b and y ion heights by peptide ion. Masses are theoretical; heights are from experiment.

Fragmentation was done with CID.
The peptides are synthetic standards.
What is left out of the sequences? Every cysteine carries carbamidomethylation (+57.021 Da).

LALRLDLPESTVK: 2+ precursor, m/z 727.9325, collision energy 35
peak_mz=246.1812 | rel=6.5 | annotation=y2+
peak_mz=298.2125 | rel=1.5 | annotation=b3+
peak_mz=347.2289 | rel=3.6 | annotation=y3+
peak_mz=387.2238 | rel=2.1 | annotation=y7++
peak_mz=398.2580 | rel=3.4 | annotation=b7++
peak_mz=434.2609 | rel=26.2 | annotation=y4+
peak_mz=446.7844 | rel=3.6 | annotation=b8++
peak_mz=454.3136 | rel=10.6 | annotation=b4+
peak_mz=501.2793 | rel=1.0 | annotation=y9++
peak_mz=511.3057 | rel=16.1 | annotation=b9++
peak_mz=563.3035 | rel=5.5 | annotation=y5+
peak_mz=567.3977 | rel=2.7 | annotation=b5+
peak_mz=579.3299 | rel=3.2 | annotation=y10++
peak_mz=605.3455 | rel=9.4 | annotation=b11++
peak_mz=660.3563 | rel=36.7 | annotation=y6+
peak_mz=671.3904 | rel=4.8 | annotation=y12++
peak_mz=682.4246 | rel=100.0 | annotation=b6+
peak_mz=773.4404 | rel=59.7 | annotation=y7+
peak_mz=795.5087 | rel=65.6 | annotation=b7+
peak_mz=888.4673 | rel=7.8 | annotation=y8+
peak_mz=892.5615 | rel=3.1 | annotation=b8+
peak_mz=1001.5513 | rel=8.5 | annotation=y9+
peak_mz=1021.6041 | rel=47.8 | annotation=b9+
peak_mz=1108.6361 | rel=7.8 | annotation=b10+
peak_mz=1157.6525 | rel=0.8 | annotation=y10+
peak_mz=1209.6837 | rel=18.1 | annotation=b11+
peak_mz=1270.7366 | rel=0.5 | annotation=y11+
peak_mz=1308.7522 | rel=30.8 | annotation=b12+

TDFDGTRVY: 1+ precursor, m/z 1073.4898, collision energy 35
peak_mz=364.1503 | rel=0.1 | annotation=b3+
peak_mz=437.2507 | rel=0.5 | annotation=y3+
peak_mz=479.1772 | rel=0.3 | annotation=b4+
peak_mz=536.1987 | rel=0.5 | annotation=b5+
peak_mz=538.2984 | rel=0.3 | annotation=y4+
peak_mz=595.3198 | rel=82.2 | annotation=y5+
peak_mz=637.2464 | rel=0.5 | annotation=b6+
peak_mz=710.3468 | rel=2.1 | annotation=y6+
peak_mz=793.3475 | rel=8.5 | annotation=b7+
peak_mz=857.4152 | rel=100.0 | annotation=y7+
peak_mz=892.4159 | rel=7.3 | annotation=b8+
peak_mz=972.4421 | rel=0.4 | annotation=y8+

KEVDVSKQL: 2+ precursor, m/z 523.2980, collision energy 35
peak_mz=238.1474 | rel=0.3 | annotation=y4++
peak_mz=258.1448 | rel=3.2 | annotation=b2+
peak_mz=260.1605 | rel=16.8 | annotation=y2+
peak_mz=286.1579 | rel=0.2 | annotation=b5++
peak_mz=345.1951 | rel=2.5 | annotation=y6++
peak_mz=357.2133 | rel=7.1 | annotation=b3+
peak_mz=388.2554 | rel=11.6 | annotation=y3+
peak_mz=393.7214 | rel=6.5 | annotation=b7++
peak_mz=394.7292 | rel=4.1 | annotation=y7++
peak_mz=457.7507 | rel=100.0 | annotation=b8++
peak_mz=459.2505 | rel=3.8 | annotation=y8++
peak_mz=472.2402 | rel=61.5 | annotation=b4+
peak_mz=475.2875 | rel=13.6 | annotation=y4+
peak_mz=571.3086 | rel=15.6 | annotation=b5+
peak_mz=574.3559 | rel=59.5 | annotation=y5+
peak_mz=658.3406 | rel=12.6 | annotation=b6+
peak_mz=689.3828 | rel=9.1 | annotation=y6+
peak_mz=786.4356 | rel=78.1 | annotation=b7+
peak_mz=788.4512 | rel=19.1 | annotation=y7+
peak_mz=914.4942 | rel=3.4 | annotation=b8+
peak_mz=917.4938 | rel=20.8 | annotation=y8+

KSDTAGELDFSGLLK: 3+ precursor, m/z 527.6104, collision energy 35
peak_mz=166.0842 | rel=0.3 | annotation=b3++
peak_mz=187.1441 | rel=3.8 | annotation=y3++
peak_mz=216.1343 | rel=0.7 | annotation=b2+
peak_mz=216.6081 | rel=0.7 | annotation=b4++
peak_mz=252.1266 | rel=0.6 | annotation=b5++
peak_mz=259.1708 | rel=0.3 | annotation=y5++
peak_mz=260.1969 | rel=9.6 | annotation=y2+
peak_mz=280.6374 | rel=0.8 | annotation=b6++
peak_mz=331.1612 | rel=3.9 | annotation=b3+
peak_mz=332.7050 | rel=16.8 | annotation=y6++
peak_mz=345.1587 | rel=15.0 | annotation=b7++
peak_mz=373.2809 | rel=2.8 | annotation=y3+
peak_mz=390.2185 | rel=25.5 | annotation=y7++
peak_mz=401.7007 | rel=44.6 | annotation=b8++
peak_mz=430.3024 | rel=25.3 | annotation=y4+
peak_mz=432.2089 | rel=3.9 | annotation=b4+
peak_mz=446.7606 | rel=61.0 | annotation=y8++
peak_mz=459.2142 | rel=54.1 | annotation=b9++
peak_mz=503.2460 | rel=16.6 | annotation=b5+
peak_mz=511.2819 | rel=2.8 | annotation=y9++
peak_mz=517.3344 | rel=42.1 | annotation=y5+
peak_mz=532.7484 | rel=1.1 | annotation=b10++
peak_mz=539.7926 | rel=2.7 | annotation=y10++
peak_mz=560.2675 | rel=7.0 | annotation=b6+
peak_mz=575.3112 | rel=0.8 | annotation=y11++
peak_mz=576.2644 | rel=12.5 | annotation=b11++
peak_mz=604.7751 | rel=3.1 | annotation=b12++
peak_mz=625.8350 | rel=0.7 | annotation=y12++
peak_mz=661.3171 | rel=21.3 | annotation=b13++
peak_mz=664.4028 | rel=64.6 | annotation=y6+
peak_mz=683.3484 | rel=0.3 | annotation=y13++
peak_mz=689.3101 | rel=98.7 | annotation=b7+
peak_mz=717.8592 | rel=39.9 | annotation=b14++
peak_mz=726.8644 | rel=1.3 | annotation=y14++
peak_mz=779.4298 | rel=100.0 | annotation=y7+
peak_mz=802.3941 | rel=18.4 | annotation=b8+
peak_mz=892.5139 | rel=12.7 | annotation=y8+
peak_mz=917.4211 | rel=10.9 | annotation=b9+
peak_mz=1021.5565 | rel=0.2 | annotation=y9+
peak_mz=1064.4895 | rel=0.4 | annotation=b10+
peak_mz=1078.5779 | rel=0.3 | annotation=y10+
peak_mz=1149.6150 | rel=0.1 | annotation=y11+
peak_mz=1151.5215 | rel=0.1 | annotation=b11+
peak_mz=1208.5430 | rel=0.2 | annotation=b12+
peak_mz=1321.6271 | rel=0.1 | annotation=b13+

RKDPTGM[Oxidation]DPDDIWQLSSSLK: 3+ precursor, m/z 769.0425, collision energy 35
peak_mz=249.1452 | rel=1.3 | annotation=b4++
peak_mz=260.1969 | rel=3.2 | annotation=y2+
peak_mz=261.1501 | rel=1.4 | annotation=y5++
peak_mz=285.2033 | rel=2.8 | annotation=b2+
peak_mz=317.6921 | rel=1.8 | annotation=y6++
peak_mz=328.1797 | rel=14.0 | annotation=b6++
peak_mz=347.2289 | rel=4.9 | annotation=y3+
peak_mz=400.2303 | rel=28.5 | annotation=b3+
peak_mz=434.2609 | rel=10.0 | annotation=y4+
peak_mz=459.2109 | rel=75.2 | annotation=b8++
peak_mz=474.7611 | rel=8.5 | annotation=y8++
peak_mz=497.2831 | rel=5.1 | annotation=b4+
peak_mz=507.7373 | rel=2.1 | annotation=b9++
peak_mz=521.2930 | rel=29.9 | annotation=y5+
peak_mz=531.3031 | rel=3.3 | annotation=y9++
peak_mz=565.2507 | rel=39.5 | annotation=b10++
peak_mz=598.3307 | rel=9.2 | annotation=b5+
peak_mz=622.7642 | rel=95.6 | annotation=b11++
peak_mz=634.3770 | rel=40.2 | annotation=y6+
peak_mz=646.3301 | rel=10.0 | annotation=y11++
peak_mz=655.3522 | rel=10.5 | annotation=b6+
peak_mz=679.3063 | rel=68.4 | annotation=b12++
peak_mz=694.8564 | rel=80.4 | annotation=y12++
peak_mz=752.3699 | rel=26.3 | annotation=y13++
peak_mz=762.4356 | rel=25.7 | annotation=y7+
peak_mz=772.3459 | rel=2.4 | annotation=b13++
peak_mz=802.3876 | rel=9.0 | annotation=b7+
peak_mz=836.3752 | rel=29.6 | annotation=b14++
peak_mz=854.3984 | rel=9.6 | annotation=y15++
peak_mz=892.9172 | rel=55.1 | annotation=b15++
peak_mz=917.4146 | rel=59.1 | annotation=b8+
peak_mz=936.4332 | rel=24.3 | annotation=b16++
peak_mz=948.5149 | rel=100.0 | annotation=y8+
peak_mz=953.4485 | rel=39.1 | annotation=y17++
peak_mz=1014.4673 | rel=13.8 | annotation=b9+
peak_mz=1023.4653 | rel=8.2 | annotation=b18++
peak_mz=1061.5990 | rel=38.1 | annotation=y9+
peak_mz=1080.0073 | rel=8.4 | annotation=b19++
peak_mz=1129.4943 | rel=3.9 | annotation=b10+
peak_mz=1176.6259 | rel=25.8 | annotation=y10+
peak_mz=1244.5212 | rel=5.2 | annotation=b11+
peak_mz=1291.6528 | rel=4.5 | annotation=y11+
peak_mz=1357.6052 | rel=5.2 | annotation=b12+
peak_mz=1388.7056 | rel=55.4 | annotation=y12+
peak_mz=1503.7325 | rel=3.1 | annotation=y13+
peak_mz=1543.6846 | rel=0.4 | annotation=b13+

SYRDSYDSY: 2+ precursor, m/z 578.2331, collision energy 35
peak_mz=182.0812 | rel=26.4 | annotation=y1+
peak_mz=251.1026 | rel=10.1 | annotation=b2+
peak_mz=269.1132 | rel=43.2 | annotation=y2+
peak_mz=305.1350 | rel=0.1 | annotation=b5++
peak_mz=384.1401 | rel=8.8 | annotation=y3+
peak_mz=386.6667 | rel=0.7 | annotation=b6++
peak_mz=407.2037 | rel=19.3 | annotation=b3+
peak_mz=444.1801 | rel=8.2 | annotation=b7++
peak_mz=453.1854 | rel=0.9 | annotation=y7++
peak_mz=487.6961 | rel=60.9 | annotation=b8++
peak_mz=522.2307 | rel=6.1 | annotation=b4+
peak_mz=534.7171 | rel=0.3 | annotation=y8++
peak_mz=547.2035 | rel=13.0 | annotation=y4+
peak_mz=609.2627 | rel=19.2 | annotation=b5+
peak_mz=634.2355 | rel=2.1 | annotation=y5+
peak_mz=749.2625 | rel=5.9 | annotation=y6+
peak_mz=772.3260 | rel=54.0 | annotation=b6+
peak_mz=887.3530 | rel=94.0 | annotation=b7+
peak_mz=905.3635 | rel=11.2 | annotation=y7+
peak_mz=974.3850 | rel=100.0 | annotation=b8+
peak_mz=1068.4269 | rel=0.1 | annotation=y8+

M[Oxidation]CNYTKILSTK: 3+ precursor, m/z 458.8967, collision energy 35
peak_mz=147.1128 | rel=12.9 | annotation=y1+
peak_mz=168.0999 | rel=0.8 | annotation=y3++
peak_mz=224.6419 | rel=14.2 | annotation=y4++
peak_mz=248.1605 | rel=7.4 | annotation=y2+
peak_mz=281.1840 | rel=17.7 | annotation=y5++
peak_mz=308.0733 | rel=12.9 | annotation=b2+
peak_mz=335.1925 | rel=81.2 | annotation=y3+
peak_mz=345.2314 | rel=35.6 | annotation=y6++
peak_mz=395.7553 | rel=44.2 | annotation=y7++
peak_mz=407.6648 | rel=16.2 | annotation=b6++
peak_mz=422.1162 | rel=10.5 | annotation=b3+
peak_mz=448.2766 | rel=89.6 | annotation=y4+
peak_mz=464.2068 | rel=6.0 | annotation=b7++
peak_mz=477.2870 | rel=27.0 | annotation=y8++
peak_mz=520.7488 | rel=15.6 | annotation=b8++
peak_mz=534.3084 | rel=63.1 | annotation=y9++
peak_mz=561.3607 | rel=59.7 | annotation=y5+
peak_mz=564.2648 | rel=16.1 | annotation=b9++
peak_mz=585.1796 | rel=23.3 | annotation=b4+
peak_mz=614.3237 | rel=100.0 | annotation=y10++
peak_mz=614.7887 | rel=100.0 | annotation=b10++
peak_mz=686.2272 | rel=16.7 | annotation=b5+
peak_mz=689.4556 | rel=16.2 | annotation=y6+
peak_mz=790.5033 | rel=3.1 | annotation=y7+
peak_mz=814.3222 | rel=7.1 | annotation=b6+
peak_mz=927.4063 | rel=3.4 | annotation=b7+
peak_mz=1040.4904 | rel=0.7 | annotation=b8+

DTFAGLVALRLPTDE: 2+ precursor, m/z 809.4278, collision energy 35
peak_mz=263.0874 | rel=1.7 | annotation=y2+
peak_mz=364.1351 | rel=2.8 | annotation=y3+
peak_mz=364.1503 | rel=2.8 | annotation=b3+
peak_mz=422.2322 | rel=0.1 | annotation=y7++
peak_mz=435.1874 | rel=1.6 | annotation=b4+
peak_mz=461.1878 | rel=61.9 | annotation=y4+
peak_mz=492.2089 | rel=1.0 | annotation=b5+
peak_mz=507.2849 | rel=0.2 | annotation=y9++
peak_mz=522.7955 | rel=1.2 | annotation=b10++
peak_mz=574.2719 | rel=62.1 | annotation=y5+
peak_mz=579.3375 | rel=0.8 | annotation=b11++
peak_mz=592.3377 | rel=0.2 | annotation=y11++
peak_mz=605.2930 | rel=8.5 | annotation=b6+
peak_mz=627.8563 | rel=2.3 | annotation=y12++
peak_mz=627.8639 | rel=2.3 | annotation=b12++
peak_mz=678.3877 | rel=8.2 | annotation=b13++
peak_mz=701.3904 | rel=2.2 | annotation=y13++
peak_mz=704.3614 | rel=16.1 | annotation=b7+
peak_mz=730.3730 | rel=41.7 | annotation=y6+
peak_mz=735.9012 | rel=12.5 | annotation=b14++
peak_mz=775.3985 | rel=17.3 | annotation=b8+
peak_mz=843.4570 | rel=24.5 | annotation=y7+
peak_mz=888.4825 | rel=22.3 | annotation=b9+
peak_mz=914.4942 | rel=31.9 | annotation=y8+
peak_mz=1013.5626 | rel=17.2 | annotation=y9+
peak_mz=1044.5836 | rel=71.5 | annotation=b10+
peak_mz=1126.6466 | rel=1.9 | annotation=y10+
peak_mz=1157.6677 | rel=100.0 | annotation=b11+
peak_mz=1183.6681 | rel=5.2 | annotation=y11+
peak_mz=1254.7052 | rel=2.2 | annotation=y12+
peak_mz=1254.7205 | rel=2.2 | annotation=b12+
peak_mz=1355.7682 | rel=2.3 | annotation=b13+
peak_mz=1401.7737 | rel=0.3 | annotation=y13+
peak_mz=1470.7952 | rel=0.2 | annotation=b14+
peak_mz=1502.8213 | rel=0.1 | annotation=y14+

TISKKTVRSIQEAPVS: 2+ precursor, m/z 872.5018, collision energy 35
peak_mz=302.1711 | rel=8.8 | annotation=y3+
peak_mz=373.2082 | rel=3.3 | annotation=y4+
peak_mz=430.2660 | rel=1.0 | annotation=b4+
peak_mz=457.7927 | rel=0.6 | annotation=b8++
peak_mz=501.3087 | rel=0.7 | annotation=b9++
peak_mz=502.2508 | rel=1.6 | annotation=y5+
peak_mz=543.3011 | rel=1.4 | annotation=y10++
peak_mz=558.3610 | rel=4.7 | annotation=b5+
peak_mz=621.8801 | rel=4.4 | annotation=b11++
peak_mz=630.3093 | rel=3.0 | annotation=y6+
peak_mz=659.4086 | rel=2.1 | annotation=b6+
peak_mz=686.4014 | rel=18.3 | annotation=b12++
peak_mz=721.9199 | rel=54.1 | annotation=y13++
peak_mz=743.3934 | rel=1.8 | annotation=y7+
peak_mz=758.4771 | rel=6.3 | annotation=b7+
peak_mz=765.4359 | rel=9.7 | annotation=y14++
peak_mz=770.4463 | rel=19.7 | annotation=b14++
peak_mz=819.9805 | rel=100.0 | annotation=b15++
peak_mz=821.9780 | rel=2.3 | annotation=y15++
peak_mz=830.4254 | rel=3.2 | annotation=y8+
peak_mz=914.5782 | rel=3.9 | annotation=b8+
peak_mz=986.5266 | rel=7.4 | annotation=y9+
peak_mz=1001.6102 | rel=3.2 | annotation=b9+
peak_mz=1085.5950 | rel=4.0 | annotation=y10+
peak_mz=1114.6942 | rel=8.7 | annotation=b10+
peak_mz=1186.6426 | rel=10.5 | annotation=y11+
peak_mz=1242.7528 | rel=6.8 | annotation=b11+
peak_mz=1314.7375 | rel=6.7 | annotation=y12+
peak_mz=1371.7954 | rel=8.9 | annotation=b12+
peak_mz=1442.8325 | rel=29.7 | annotation=y13+
peak_mz=1529.8646 | rel=1.1 | annotation=y14+

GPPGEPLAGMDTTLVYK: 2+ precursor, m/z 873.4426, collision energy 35
peak_mz=252.1343 | rel=1.2 | annotation=b3+
peak_mz=309.1557 | rel=1.1 | annotation=b4+
peak_mz=310.1761 | rel=4.7 | annotation=y2+
peak_mz=409.2445 | rel=2.7 | annotation=y3+
peak_mz=438.1983 | rel=27.7 | annotation=b5+
peak_mz=485.7493 | rel=0.1 | annotation=y8++
peak_mz=514.2601 | rel=0.1 | annotation=y9++
peak_mz=522.3286 | rel=1.5 | annotation=y4+
peak_mz=535.2511 | rel=1.0 | annotation=b6+
peak_mz=606.3207 | rel=0.2 | annotation=y11++
peak_mz=623.3763 | rel=1.4 | annotation=y5+
peak_mz=648.3351 | rel=7.6 | annotation=b7+
peak_mz=654.8470 | rel=3.1 | annotation=y12++
peak_mz=719.3683 | rel=17.3 | annotation=y13++
peak_mz=719.3723 | rel=17.3 | annotation=b8+
peak_mz=724.4240 | rel=7.6 | annotation=y6+
peak_mz=747.8791 | rel=0.1 | annotation=y14++
peak_mz=776.3937 | rel=2.7 | annotation=b9+
peak_mz=796.4055 | rel=10.8 | annotation=y15++
peak_mz=839.4509 | rel=5.4 | annotation=y7+
peak_mz=844.9318 | rel=4.4 | annotation=y16++
peak_mz=907.4342 | rel=2.6 | annotation=b10+
peak_mz=970.4914 | rel=3.9 | annotation=y8+
peak_mz=1022.4612 | rel=5.8 | annotation=b11+
peak_mz=1027.5128 | rel=29.9 | annotation=y9+
peak_mz=1098.5499 | rel=15.5 | annotation=y10+
peak_mz=1123.5088 | rel=0.8 | annotation=b12+
peak_mz=1211.6340 | rel=2.7 | annotation=y11+
peak_mz=1224.5565 | rel=1.5 | annotation=b13+
peak_mz=1308.6868 | rel=100.0 | annotation=y12+
peak_mz=1337.6406 | rel=4.1 | annotation=b14+
peak_mz=1436.7090 | rel=7.8 | annotation=b15+
peak_mz=1437.7294 | rel=9.7 | annotation=y13+
peak_mz=1494.7509 | rel=5.5 | annotation=y14+
peak_mz=1591.8036 | rel=18.4 | annotation=y15+
peak_mz=1599.7723 | rel=2.0 | annotation=b16+
peak_mz=1688.8564 | rel=0.1 | annotation=y16+